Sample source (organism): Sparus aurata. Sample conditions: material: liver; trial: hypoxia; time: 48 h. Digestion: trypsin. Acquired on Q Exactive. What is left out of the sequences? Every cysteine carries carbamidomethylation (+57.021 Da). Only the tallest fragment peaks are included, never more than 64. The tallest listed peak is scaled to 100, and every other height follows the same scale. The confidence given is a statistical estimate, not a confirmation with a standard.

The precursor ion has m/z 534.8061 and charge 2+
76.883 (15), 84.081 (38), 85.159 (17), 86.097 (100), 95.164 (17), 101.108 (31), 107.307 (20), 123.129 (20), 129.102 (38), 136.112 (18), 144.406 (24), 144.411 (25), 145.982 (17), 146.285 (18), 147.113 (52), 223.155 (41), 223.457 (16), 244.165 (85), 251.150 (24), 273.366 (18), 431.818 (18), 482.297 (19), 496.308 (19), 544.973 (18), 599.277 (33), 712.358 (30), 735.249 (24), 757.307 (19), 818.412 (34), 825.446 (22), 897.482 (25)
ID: DRPTELIPK
Estimated confidence: 0.98
Competing matches: none close
Modifications: none; Chemical formula: C47H81N13O15; Monoisotopic mass: 1067.5975 Da; Explained intensity: 48%; Backbone bonds with an ion: 4 of 8; Residues the ladder does not order: D1-E5
Fragment annotation:
76.883 15 ?
84.081 38 K-NH3 immonium
85.159 17 ?
86.097 100 L/I immonium
95.164 17 ?
101.108 31 K immonium
107.307 20 ?
123.129 20 ?
129.102 38 y1-H2O
136.112 18 ?
144.406 24 ?
144.411 25 ?
145.982 17 ?
146.285 18 ?
147.113 52 y1
223.155 41 ?
223.457 16 ?
244.165 85 y2
251.150 24 ?
273.366 18 ?
431.818 18 ?
482.297 19 ?
496.308 19 ?
544.973 18 ?
599.277 33 b5
712.358 30 b6
735.249 24 ?
757.307 19 ?
818.412 34 ?
825.446 22 b7
897.482 25 ?